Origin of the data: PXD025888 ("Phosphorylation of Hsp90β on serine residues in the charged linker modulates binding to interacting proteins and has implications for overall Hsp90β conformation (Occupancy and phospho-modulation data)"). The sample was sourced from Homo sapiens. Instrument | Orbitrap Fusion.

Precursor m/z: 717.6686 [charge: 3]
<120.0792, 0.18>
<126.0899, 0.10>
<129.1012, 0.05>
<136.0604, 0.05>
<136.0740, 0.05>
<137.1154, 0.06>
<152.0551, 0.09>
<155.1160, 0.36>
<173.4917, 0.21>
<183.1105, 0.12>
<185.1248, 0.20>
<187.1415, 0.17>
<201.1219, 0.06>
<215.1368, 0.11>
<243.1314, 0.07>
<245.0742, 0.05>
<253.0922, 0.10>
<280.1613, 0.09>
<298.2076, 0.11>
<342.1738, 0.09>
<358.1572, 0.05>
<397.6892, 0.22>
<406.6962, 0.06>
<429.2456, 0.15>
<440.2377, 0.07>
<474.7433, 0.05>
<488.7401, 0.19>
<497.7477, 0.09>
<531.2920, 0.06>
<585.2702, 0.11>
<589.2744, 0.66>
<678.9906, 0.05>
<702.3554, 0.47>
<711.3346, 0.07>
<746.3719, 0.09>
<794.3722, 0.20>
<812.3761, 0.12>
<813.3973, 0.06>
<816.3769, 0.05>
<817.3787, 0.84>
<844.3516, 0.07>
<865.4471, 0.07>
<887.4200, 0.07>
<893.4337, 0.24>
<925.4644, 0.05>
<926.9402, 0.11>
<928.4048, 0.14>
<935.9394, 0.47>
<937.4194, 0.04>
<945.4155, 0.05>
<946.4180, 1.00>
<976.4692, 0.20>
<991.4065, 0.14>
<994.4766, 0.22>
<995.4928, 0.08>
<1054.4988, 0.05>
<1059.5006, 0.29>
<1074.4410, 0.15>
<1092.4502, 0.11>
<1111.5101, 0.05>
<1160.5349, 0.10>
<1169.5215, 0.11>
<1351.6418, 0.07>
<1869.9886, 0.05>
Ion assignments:
185.1248  y1
298.2076  y2
429.2456  y3
589.2744  y4
702.3554  y5
817.3787  y6
946.4180  y7
1059.5006  y8
1160.5349  y9
711.3346  y12^2
887.4200  y15^2
935.9394  y16^2
844.3516  b8
991.4065  b9
1092.4502  b10
928.4048  y7-18
926.9402  y16-18^2
183.1105  b2-98
280.1613  b3-98
746.3719  b8-98
893.4337  b9-98
994.4766  b10-98
1074.4410  b10-18
497.7477  b10-98^2
1351.6418  b13-98
253.0922  a2
187.1415  TL-28 internal
215.1368  TL internal
243.1314  LE internal
245.0742  ED internal
358.1572  LED internal
120.0792  imm(F)
995.4928  b10-98 iso1
Ranked matches: {"S[+79.9663]LPAR[+10.0083]DGGFTLEDIC[+57.0215]MLR[+10.0083]": 0.99}
Modifications: phosphorylation on S1, a heavy SILAC label on R5, carbamidomethylation on C15 and a heavy SILAC label on R18 | Bond coverage: 13 of 17 | Source protein: Phosphatidylinositol-3,5-bisphosphate 3-phosphatase MTMR14 (MTMR14, Q8NCE2) | Species: Homo sapiens | Neutral mass: 2149.984 Da | Order not fixed by the main ion series: S1-L2, A4-D6